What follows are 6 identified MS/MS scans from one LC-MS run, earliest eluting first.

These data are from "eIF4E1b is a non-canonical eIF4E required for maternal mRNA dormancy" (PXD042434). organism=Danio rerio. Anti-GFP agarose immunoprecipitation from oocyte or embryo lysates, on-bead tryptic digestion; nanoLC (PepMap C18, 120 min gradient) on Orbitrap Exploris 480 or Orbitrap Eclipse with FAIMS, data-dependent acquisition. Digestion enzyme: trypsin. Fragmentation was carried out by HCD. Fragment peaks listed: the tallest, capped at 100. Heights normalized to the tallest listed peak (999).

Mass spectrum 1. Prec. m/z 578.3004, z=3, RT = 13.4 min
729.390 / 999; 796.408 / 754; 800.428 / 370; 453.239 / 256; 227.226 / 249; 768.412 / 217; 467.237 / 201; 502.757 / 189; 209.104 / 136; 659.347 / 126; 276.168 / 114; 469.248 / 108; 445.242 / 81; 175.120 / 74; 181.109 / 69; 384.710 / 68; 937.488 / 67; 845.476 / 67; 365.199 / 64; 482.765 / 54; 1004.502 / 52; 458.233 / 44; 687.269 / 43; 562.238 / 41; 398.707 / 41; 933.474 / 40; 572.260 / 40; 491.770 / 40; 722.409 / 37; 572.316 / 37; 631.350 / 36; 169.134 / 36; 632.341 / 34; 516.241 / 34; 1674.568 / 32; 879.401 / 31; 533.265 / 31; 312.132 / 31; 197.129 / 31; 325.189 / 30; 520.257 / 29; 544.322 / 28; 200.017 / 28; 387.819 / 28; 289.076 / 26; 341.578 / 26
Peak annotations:
y1+	175.120
y2+	276.168
y4+	533.265
y5+	632.341
y6+	729.390
y6++	365.199
y7+	800.428
y8+	937.488
y8++	469.248
b5+	572.316
b6+	659.347
b7+	796.408
b7++	398.707
b8+	933.474
b8++	467.237
b9+	1004.502
b9++	502.757
y4-NH3+	516.241
b8-H2O++	458.233
a5+	544.322
a6+	631.350
a7+	768.412
int PV-CO	169.134
int HA-CO	181.109
int PV	197.129
int HA	209.104
int PVQ	325.189
Putative IDs:
1. RSQSLSHHAPVQETR	confident

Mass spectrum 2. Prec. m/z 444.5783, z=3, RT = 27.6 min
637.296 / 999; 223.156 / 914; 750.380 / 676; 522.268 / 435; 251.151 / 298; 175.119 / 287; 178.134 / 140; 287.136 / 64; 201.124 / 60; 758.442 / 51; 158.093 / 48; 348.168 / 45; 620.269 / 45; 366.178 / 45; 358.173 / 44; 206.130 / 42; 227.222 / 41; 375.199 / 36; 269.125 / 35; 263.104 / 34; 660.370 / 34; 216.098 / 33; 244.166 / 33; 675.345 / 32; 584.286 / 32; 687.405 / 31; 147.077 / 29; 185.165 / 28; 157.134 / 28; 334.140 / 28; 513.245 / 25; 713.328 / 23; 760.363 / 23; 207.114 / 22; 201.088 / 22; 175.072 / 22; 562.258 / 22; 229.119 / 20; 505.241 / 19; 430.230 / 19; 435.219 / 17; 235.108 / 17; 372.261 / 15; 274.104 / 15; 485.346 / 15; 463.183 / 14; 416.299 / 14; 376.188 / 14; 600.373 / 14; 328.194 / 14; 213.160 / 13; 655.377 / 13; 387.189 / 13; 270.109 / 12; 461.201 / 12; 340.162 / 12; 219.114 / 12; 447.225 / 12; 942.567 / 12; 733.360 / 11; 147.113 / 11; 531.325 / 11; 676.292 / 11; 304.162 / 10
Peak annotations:
y1+	147.113
y2+	244.166
y3+	372.261
y4+	485.346
y5+	600.373
y6+	687.405
y7+	758.442
y9+	942.567
b2+	175.072
b5+	461.201
a2+	147.077
Putative IDs:
1. SSSQAIASDIKPK	probable
Probable co-eluting peptide: HIDFAER (2+), giving y1+ 175.119, b2+ 251.151, y2+ 304.162, b3+ 366.178, y3+ 375.199, b4+ 513.245, y4+ 522.268, b5+ 584.286, y5+ 637.296, b6+ 713.328, y6+ 750.380

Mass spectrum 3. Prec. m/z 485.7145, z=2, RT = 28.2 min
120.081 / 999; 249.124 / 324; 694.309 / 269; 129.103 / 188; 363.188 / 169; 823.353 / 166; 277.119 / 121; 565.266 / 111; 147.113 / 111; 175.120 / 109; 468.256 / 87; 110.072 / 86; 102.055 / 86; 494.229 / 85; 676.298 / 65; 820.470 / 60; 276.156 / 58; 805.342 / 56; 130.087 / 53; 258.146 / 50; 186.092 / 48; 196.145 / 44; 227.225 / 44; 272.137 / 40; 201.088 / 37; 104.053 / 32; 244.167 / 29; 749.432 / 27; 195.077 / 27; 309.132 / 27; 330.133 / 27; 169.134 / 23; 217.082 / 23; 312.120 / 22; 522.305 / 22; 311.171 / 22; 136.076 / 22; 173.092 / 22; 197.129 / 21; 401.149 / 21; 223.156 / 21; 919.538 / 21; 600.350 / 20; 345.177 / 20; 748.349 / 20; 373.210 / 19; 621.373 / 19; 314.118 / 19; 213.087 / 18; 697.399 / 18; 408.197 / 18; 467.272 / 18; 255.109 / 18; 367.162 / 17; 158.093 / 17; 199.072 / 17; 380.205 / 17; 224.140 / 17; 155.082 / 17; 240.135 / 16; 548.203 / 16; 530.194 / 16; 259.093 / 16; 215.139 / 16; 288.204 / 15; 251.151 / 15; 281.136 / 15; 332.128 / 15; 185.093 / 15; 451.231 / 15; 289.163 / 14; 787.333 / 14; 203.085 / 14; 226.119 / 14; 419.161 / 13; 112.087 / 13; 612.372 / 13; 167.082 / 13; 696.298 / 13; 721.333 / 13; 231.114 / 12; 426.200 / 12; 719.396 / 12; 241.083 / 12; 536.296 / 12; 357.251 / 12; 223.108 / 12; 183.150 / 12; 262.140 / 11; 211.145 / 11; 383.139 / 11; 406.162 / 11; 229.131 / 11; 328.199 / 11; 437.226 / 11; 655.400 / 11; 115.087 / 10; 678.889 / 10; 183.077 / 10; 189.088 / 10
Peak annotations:
y1+	147.113
y2+	276.156
y3+	363.188
y4+	494.229
y5+	565.266
y6+	694.309
y7+	823.353
b2+	277.119
b3+	406.162
y1-H2O+	129.103
y1-NH3+	130.087
y2-H2O+	258.146
y3-H2O+	345.177
y6-H2O+	676.298
y7-H2O+	805.342
a2+	249.124
int EA-CO	173.092
int EA-H2O	183.077
int SE-CO	189.088
int SE-H2O	199.072
int EA	201.088
int AM	203.085
int SE	217.082
int EE-H2O	241.083
int EE	259.093
int EEA-H2O	312.120
int EAM-H2O	314.118
int EEA	330.133
int EAM	332.128
int EAMS	419.161
imm E	102.055
imm M	104.053
imm F	120.081
Putative IDs:
1. FEEAMSEK	confident

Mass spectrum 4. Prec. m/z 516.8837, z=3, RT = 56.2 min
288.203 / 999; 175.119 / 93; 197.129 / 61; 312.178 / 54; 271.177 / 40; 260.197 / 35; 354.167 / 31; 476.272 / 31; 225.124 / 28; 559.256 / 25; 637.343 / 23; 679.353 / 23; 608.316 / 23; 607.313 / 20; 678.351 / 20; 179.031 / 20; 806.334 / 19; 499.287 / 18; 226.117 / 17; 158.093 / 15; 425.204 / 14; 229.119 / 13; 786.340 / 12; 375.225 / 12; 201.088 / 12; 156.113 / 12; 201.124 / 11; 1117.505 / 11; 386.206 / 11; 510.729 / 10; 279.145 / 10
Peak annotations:
y1+	175.119
y2+	312.178
y5+	637.343
y6+	786.340
y8++	510.729
y9+	1117.505
y9++	559.256
y1-NH3+	158.093
a2+	179.031
Putative IDs:
1. GC[+45.9877]PQPPHC[+45.9877]PLDHR	probable

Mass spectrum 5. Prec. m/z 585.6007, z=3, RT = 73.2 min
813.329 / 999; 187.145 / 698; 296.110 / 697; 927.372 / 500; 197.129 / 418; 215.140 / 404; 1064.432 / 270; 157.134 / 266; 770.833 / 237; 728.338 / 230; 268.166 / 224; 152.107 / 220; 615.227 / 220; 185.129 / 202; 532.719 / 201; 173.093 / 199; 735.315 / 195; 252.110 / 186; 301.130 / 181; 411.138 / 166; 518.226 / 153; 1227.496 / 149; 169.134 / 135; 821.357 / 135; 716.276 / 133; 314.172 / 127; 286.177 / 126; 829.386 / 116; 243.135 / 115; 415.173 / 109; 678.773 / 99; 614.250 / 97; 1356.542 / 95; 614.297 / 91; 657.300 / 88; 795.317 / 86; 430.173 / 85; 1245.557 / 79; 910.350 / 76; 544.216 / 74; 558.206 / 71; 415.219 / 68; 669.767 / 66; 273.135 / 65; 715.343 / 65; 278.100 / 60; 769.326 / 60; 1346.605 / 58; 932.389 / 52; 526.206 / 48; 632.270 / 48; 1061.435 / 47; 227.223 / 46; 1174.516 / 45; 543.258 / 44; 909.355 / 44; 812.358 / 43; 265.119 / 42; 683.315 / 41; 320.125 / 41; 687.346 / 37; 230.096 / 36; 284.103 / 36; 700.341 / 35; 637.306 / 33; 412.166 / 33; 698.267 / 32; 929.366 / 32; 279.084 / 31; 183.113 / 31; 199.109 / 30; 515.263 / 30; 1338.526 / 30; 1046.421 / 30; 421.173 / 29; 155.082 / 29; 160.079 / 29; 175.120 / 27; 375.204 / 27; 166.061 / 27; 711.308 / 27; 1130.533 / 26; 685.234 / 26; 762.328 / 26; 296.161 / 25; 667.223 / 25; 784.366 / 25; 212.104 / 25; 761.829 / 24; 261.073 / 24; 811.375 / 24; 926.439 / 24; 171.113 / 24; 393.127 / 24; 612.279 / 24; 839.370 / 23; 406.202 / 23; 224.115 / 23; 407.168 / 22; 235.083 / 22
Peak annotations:
y2+	296.110
y3+	411.138
y4+	558.206
y5+	615.227
y6+	716.276
y7+	813.329
y7++	407.168
y8+	927.372
y9+	1064.432
y9++	532.719
y10+	1227.496
y10++	614.250
y11+	1356.542
y11++	678.773
y12++	735.315
y13++	770.833
y14++	821.357
b2+	215.140
b3+	286.177
y2-H2O+	278.100
y2-NH3+	279.084
y3-H2O+	393.127
y6-H2O+	698.267
y7-H2O+	795.317
y8-H2O+	909.355
y8-NH3+	910.350
y9-H2O+	1046.421
y11-H2O+	1338.526
y11-H2O++	669.767
y13-H2O++	761.829
y13-NH3++	762.328
y14-H2O++	812.358
b2-H2O+	197.129
b3-H2O+	268.166
a2+	187.145
int TA-H2O	155.082
int AL-CO	157.134
int PT-CO	171.113
int TA	173.093
int AL	185.129
int PT	199.109
int NP	212.104
int HN-CO	224.115
int LE	243.135
int HN	252.110
int YH-CO	273.135
int ALE-H2O	296.161
int YH	301.130
int ALE	314.172
int GFD	320.125
int YHN	415.173
int TALE	415.219
int TGFD	421.173
int EYH	430.173
int PTGFD	518.226
int LEYH	543.258
int EYHN	544.216
int PTGFDC[+45.9877]	667.223
Putative IDs:
1. LTALEYHNPTGFDC[+45.9877]K	probable

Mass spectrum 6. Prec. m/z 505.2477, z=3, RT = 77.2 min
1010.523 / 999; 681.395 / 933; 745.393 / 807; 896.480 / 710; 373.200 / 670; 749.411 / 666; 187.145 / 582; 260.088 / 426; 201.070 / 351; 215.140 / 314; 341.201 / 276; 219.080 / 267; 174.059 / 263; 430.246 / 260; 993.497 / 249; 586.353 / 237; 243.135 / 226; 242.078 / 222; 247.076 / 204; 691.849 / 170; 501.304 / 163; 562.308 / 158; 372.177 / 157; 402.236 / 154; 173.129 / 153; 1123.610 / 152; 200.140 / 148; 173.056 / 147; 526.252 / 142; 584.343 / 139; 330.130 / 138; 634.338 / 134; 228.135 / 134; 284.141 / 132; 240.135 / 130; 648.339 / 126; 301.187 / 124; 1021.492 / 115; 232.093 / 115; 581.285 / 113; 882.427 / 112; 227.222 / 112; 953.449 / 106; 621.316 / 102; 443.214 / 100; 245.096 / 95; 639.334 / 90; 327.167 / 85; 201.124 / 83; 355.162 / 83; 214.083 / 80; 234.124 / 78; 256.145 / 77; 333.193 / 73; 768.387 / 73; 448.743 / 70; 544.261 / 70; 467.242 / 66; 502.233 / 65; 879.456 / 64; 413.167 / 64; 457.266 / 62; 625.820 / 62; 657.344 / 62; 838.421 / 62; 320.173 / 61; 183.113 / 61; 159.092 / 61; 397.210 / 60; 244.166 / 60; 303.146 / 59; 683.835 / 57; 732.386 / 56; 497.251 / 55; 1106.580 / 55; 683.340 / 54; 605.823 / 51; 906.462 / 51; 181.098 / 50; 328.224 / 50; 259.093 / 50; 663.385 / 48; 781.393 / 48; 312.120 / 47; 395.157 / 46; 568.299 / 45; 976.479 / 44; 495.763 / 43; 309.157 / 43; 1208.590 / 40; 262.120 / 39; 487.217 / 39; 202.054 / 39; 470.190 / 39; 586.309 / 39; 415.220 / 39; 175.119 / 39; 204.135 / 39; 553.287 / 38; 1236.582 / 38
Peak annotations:
y2+	333.193
y3+	430.246
y4+	586.353
y5+	749.411
y6+	896.480
y6++	448.743
y7+	1010.523
y8+	1123.610
y8++	562.308
y9++	605.823
y10++	634.338
y11++	691.849
b2+	247.076
y5-NH3+	732.386
y6-NH3+	879.456
y7-NH3+	993.497
y7-NH3++	497.251
y8-NH3+	1106.580
y10-NH3++	625.820
y11-NH3++	683.340
a2+	219.080
int DGS-H2O	242.078
int DGS	260.088
int FYR	467.242
int NFYR	581.285
imm W	159.092
Putative IDs:
1. MDGSLNFYRPWK	confident